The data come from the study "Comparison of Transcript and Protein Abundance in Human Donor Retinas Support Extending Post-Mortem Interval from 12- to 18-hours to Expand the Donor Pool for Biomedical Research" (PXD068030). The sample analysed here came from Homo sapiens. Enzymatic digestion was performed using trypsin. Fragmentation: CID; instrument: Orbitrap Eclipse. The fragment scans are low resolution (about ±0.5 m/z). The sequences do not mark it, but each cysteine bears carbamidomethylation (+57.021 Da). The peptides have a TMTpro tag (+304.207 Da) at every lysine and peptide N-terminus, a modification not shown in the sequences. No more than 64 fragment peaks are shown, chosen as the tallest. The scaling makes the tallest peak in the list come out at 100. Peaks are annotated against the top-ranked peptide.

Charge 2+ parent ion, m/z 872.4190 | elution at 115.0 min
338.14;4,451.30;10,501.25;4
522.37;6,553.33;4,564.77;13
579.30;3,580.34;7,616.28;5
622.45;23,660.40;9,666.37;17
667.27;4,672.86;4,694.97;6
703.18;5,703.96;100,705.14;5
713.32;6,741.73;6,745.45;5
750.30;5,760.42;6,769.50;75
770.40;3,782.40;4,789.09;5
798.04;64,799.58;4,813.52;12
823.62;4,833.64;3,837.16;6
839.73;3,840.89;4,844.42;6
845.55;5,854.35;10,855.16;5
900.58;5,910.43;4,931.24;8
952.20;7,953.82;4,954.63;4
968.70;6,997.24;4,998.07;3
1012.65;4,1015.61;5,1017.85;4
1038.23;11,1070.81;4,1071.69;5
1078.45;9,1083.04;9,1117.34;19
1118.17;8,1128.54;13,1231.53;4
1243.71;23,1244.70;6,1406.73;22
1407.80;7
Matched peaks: 338.14 = y3, 501.25 = y4, 616.28 = y5, 844.42 = y7, 931.24 = y8, 1078.45 = y9, 553.33 = b2, 666.37 = b3, 813.52 = b4, 900.58 = b5, 1015.61 = b6, 1128.54 = b7, 1243.71 = b8, 1406.73 = b9, 667.27 = b3 isotope, 1244.70 = b8 isotope, 1407.80 = b9 isotope
Putative peptide: TFIFSDLDYMGM [confident]
Calculated monoisotopic mass: 1742.8220 Da; Precursor mass error: +0.8 ppm; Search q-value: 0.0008; Protein: Tryptophan--tRNA ligase, cytoplasmic (WARS1, P23381); Location: 232-243; Species: Homo sapiens; Precursor neutral mass: 1742.823 Da; Peptide ends: one end was not made by the enzyme